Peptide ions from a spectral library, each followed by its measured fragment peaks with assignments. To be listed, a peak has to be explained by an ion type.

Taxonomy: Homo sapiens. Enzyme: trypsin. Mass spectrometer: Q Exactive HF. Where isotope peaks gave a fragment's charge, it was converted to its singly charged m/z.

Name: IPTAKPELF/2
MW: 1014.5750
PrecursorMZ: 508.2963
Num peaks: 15
166.086 804 y1
183.148 453 a2
211.144 283 b2
279.172 221 y2
340.186 589 int PEL
360.206 120 b7-H2O 2+
398.240 350 int PTAK
505.268 999 y4
624.333 139 int PTAKPE
633.363 176 y5
704.394 353 y6
709.422 756 a7
737.417 926 b7
805.451 705 y7
902.498 817 y8
Certainty: confident